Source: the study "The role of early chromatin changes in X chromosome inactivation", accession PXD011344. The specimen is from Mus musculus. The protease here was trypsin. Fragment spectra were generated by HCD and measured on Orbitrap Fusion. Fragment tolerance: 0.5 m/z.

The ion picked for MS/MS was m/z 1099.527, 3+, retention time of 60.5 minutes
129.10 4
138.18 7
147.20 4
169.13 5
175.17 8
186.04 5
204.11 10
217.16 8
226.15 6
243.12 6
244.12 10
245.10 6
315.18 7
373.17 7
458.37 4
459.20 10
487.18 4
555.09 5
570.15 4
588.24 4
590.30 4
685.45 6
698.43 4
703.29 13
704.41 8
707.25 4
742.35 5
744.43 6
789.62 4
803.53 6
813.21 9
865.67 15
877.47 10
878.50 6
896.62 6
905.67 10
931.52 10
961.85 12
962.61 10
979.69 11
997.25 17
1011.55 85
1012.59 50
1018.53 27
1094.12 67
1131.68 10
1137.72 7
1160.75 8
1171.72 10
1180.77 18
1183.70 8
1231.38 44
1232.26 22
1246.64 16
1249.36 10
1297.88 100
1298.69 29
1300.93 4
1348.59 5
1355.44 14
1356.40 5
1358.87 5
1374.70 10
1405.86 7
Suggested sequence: IMQNTDPHSQEYVEHLKDEAQVCAIIER (0.99)
Modifications: none
Formula: C140H222N40O48S2
Calculated monoisotopic mass: 3295.5602 Da
Backbone bonds with an ion: 18 of 27
Fragment ions: 175.17 [y1] | 217.16 [a2] | 244.12 [b4++] | 373.17 [b3] | 487.18 [b4] | 588.24 [b5] | 703.29 [b6] | 704.41 [y6] | 744.43 [y13++] | 803.53 [y7] | 813.21 [y14++] | 865.67 [y22+++] | 877.47 [y15++] | 905.67 [b15++] | 931.52 [y8] | 961.85 [b16++] | 1018.53 [y26+++] | 1131.68 [y10] | 1171.72 [y20-H2O++] | 1180.77 [y20++] | 1183.70 [b20++] | 1246.64 [y11] | 1249.36 [y21++] | 1297.88 [y22++] | 1348.59 [b23++] | 1355.44 [y23++] | 1374.70 [y12] | 1405.86 [y24++]